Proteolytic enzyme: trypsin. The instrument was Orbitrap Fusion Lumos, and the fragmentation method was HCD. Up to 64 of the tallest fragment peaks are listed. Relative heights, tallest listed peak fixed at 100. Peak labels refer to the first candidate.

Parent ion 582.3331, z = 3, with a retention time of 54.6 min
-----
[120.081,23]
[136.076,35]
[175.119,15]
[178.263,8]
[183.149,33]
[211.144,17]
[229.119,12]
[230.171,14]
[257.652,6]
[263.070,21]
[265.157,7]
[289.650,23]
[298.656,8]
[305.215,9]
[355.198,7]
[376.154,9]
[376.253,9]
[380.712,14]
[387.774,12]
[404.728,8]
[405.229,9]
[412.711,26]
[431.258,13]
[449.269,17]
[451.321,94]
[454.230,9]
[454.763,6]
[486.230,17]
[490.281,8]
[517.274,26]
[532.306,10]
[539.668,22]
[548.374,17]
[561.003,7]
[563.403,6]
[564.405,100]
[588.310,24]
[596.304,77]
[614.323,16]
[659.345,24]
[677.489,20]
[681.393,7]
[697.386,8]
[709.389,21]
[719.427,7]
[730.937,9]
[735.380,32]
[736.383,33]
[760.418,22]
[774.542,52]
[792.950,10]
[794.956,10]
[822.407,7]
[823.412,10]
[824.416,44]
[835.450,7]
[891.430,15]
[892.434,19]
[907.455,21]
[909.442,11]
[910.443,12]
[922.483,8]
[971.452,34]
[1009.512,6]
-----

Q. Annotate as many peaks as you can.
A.
whole tag	305.215
M(+15.99)ID internal	376.154
y4^2+	387.774
b2-H2O	431.258
b2	449.269
y1	451.321
b3-CH4SO	532.306
parent-CH4SO^3+	561.003
y2	564.405
b3	596.304
y3	677.489
a4	681.393
b4	709.389
b5-CH4SO	760.418
y4	774.542
b5	824.416
b6-CH4SO	907.455
b6	971.452

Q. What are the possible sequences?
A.
* (+304.21)-GSM(+15.99)IDM(+15.99)PLLK(+304.21): firm

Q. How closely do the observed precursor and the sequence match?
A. The error is +0.8 ppm, given a calculated m/z of 582.3326.

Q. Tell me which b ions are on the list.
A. b2, b3, b4, b5 and b6.

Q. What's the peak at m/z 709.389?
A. What appears at m/z 709.389 is b4, namely the first 4 residues (GSMI), charge 1+.

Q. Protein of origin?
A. Citramalyl-CoA lyase, mitochondrial (Clybl, Q8R4N0), residues 314 to 323 (shared; other genes: 1).